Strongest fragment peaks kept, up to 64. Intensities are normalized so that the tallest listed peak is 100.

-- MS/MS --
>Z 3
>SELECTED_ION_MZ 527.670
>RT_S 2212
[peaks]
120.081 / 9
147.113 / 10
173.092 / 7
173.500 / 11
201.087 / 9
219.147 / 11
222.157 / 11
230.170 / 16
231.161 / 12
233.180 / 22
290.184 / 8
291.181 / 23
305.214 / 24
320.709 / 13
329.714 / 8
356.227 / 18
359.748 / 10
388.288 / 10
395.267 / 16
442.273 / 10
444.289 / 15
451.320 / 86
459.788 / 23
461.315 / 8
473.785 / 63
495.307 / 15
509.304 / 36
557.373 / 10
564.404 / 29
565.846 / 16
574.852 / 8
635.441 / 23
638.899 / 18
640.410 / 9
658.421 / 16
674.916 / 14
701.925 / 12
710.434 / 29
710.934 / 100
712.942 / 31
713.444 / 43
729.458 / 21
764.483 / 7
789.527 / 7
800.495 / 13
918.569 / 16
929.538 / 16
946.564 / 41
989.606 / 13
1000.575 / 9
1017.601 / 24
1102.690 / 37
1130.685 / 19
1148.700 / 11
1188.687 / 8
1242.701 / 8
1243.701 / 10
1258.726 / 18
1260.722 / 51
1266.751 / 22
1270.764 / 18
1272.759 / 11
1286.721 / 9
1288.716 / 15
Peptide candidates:
1) (+304.21)-RITAAEALK(+304.21), 0.99
Elemental formula: C58[13C]14H127N15[15N]4O19; Share of listed intensity explained: 44%; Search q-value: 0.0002; Stretches of unproven order: I2-A5
Fragment assignments: {"451.320": "y(1)", "564.404": "y(2)", "635.441": "y(3)", "764.483": "y(4)", "461.315": "b(1)", "231.161": "b(1) 2+", "946.564": "b(6)", "473.785": "b(6) 2+", "1017.601": "b(7)", "509.304": "b(7) 2+", "1130.685": "b(8)", "565.846": "b(8) 2+", "557.373": "b(2)-NH3", "658.421": "b(3)-NH3", "329.714": "b(3)-NH3 2+", "729.458": "b(4)-NH3", "800.495": "b(5)-NH3", "929.538": "b(6)-NH3", "1000.575": "b(7)-NH3", "918.569": "a(6)", "989.606": "a(7)", "1102.690": "a(8)", "173.092": "internal TA", "201.087": "internal AE", "305.214": "cleaved tag"}

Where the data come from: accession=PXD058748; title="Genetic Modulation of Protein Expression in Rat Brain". Sample organism: Rattus norvegicus. Sample details: material: whole brain. Protease for the digest: trypsin. Spectra were acquired by HCD fragmentation; the instrument was Orbitrap Fusion.